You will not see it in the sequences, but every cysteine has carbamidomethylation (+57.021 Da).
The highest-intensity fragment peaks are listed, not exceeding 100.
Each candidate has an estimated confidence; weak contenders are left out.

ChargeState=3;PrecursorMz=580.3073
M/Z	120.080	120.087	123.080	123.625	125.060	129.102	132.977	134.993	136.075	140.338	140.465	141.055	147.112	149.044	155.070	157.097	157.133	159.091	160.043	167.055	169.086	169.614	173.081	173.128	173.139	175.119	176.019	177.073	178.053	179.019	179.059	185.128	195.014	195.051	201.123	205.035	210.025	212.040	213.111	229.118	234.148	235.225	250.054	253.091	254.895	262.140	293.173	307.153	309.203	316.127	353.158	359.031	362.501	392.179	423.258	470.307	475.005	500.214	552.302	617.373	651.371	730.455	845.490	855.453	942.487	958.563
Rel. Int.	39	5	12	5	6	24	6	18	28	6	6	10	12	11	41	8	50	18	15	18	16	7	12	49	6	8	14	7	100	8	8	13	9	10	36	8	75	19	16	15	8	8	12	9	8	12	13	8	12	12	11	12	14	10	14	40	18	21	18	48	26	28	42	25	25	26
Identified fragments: 147.112 y1 | 423.258 y3 | 552.302 y4 | 651.371 y5 | 855.453 y7 | 942.487 y8 | 185.128 b2 | 129.102 y1-18 | 157.133 a2 | 392.179 internal-VEY | 500.214 internal-PSWE | 120.080 immonium F | 136.075 immonium Y | 159.091 immonium W
Best match: AIPSWELSGFVEYIK
Match probability: 0.99
Modified residues: none
Molecular formula: C84H123N17O23
Calculated monoisotopic mass: 1737.8978 Da
Explained intensity: 26%
Backbone bonds with an ion: 7 of 14
Stretches of unproven order: A1-I2, P3-L7, G9-F10, Y13-I14

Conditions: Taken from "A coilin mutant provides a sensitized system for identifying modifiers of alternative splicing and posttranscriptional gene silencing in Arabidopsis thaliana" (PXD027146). Source organism: Arabidopsis thaliana. Enzymatic digestion was performed using trypsin. Precursors were fragmented using HCD; instrument: Q Exactive.